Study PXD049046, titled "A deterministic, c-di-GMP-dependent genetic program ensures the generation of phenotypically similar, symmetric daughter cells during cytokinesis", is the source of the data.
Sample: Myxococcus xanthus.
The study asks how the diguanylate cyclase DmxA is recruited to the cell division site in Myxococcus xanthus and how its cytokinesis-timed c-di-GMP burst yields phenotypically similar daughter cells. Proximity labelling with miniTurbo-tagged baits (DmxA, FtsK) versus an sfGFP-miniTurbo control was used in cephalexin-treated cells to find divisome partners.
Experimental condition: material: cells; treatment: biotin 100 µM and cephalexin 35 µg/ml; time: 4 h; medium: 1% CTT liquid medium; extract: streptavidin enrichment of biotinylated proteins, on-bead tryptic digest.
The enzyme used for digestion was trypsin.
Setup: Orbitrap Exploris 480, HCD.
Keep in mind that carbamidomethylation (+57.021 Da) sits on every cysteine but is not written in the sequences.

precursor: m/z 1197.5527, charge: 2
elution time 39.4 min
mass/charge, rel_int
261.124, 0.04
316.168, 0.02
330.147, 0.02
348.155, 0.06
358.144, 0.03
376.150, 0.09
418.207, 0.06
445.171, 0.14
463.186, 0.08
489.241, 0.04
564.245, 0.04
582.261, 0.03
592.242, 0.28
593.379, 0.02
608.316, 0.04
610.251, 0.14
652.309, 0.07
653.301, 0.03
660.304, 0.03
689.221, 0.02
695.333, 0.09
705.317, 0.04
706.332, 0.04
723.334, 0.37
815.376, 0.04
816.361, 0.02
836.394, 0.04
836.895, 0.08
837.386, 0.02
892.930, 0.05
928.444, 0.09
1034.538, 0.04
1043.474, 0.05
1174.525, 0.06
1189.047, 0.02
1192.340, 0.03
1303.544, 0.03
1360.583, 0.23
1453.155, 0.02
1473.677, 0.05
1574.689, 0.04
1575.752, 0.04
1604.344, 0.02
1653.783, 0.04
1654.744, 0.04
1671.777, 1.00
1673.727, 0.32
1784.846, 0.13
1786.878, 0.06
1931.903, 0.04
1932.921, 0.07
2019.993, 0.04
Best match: DPYSFLPTLGEMDLYYAGEGR, probability 0.99
Calculated monoisotopic mass: 2393.0886 Da
Source protein: 1,4-alpha-glucan branching enzyme GlgB (glgB, Q1D654)
Protein positions: 99-119
Taxon: Myxococcus xanthus
Neutral mass: 2393.091 Da
Annotation:
y4 418.207
y5 489.241
y6 652.309
y7 815.376
y8 928.444
y9 1043.474
y10 1174.525
y11 1303.544
y12 1360.583
y13 1473.677
y14 1574.689
y15 1671.777
y15++ 836.394
y16 1784.846
y16++ 892.930
y17 1931.903
b3 376.150
b4 463.186
b5 610.251
b6 723.334
b9 1034.538
y15-H2O 1653.783
y15-NH3 1654.744
b3-H2O 358.144
b4-H2O 445.171
b5-H2O 592.242
b6-H2O 705.317
a3 348.155
prec-NH3++ 1189.047
PY internal 261.124
y15++ isotope 836.895
y17 isotope 1932.921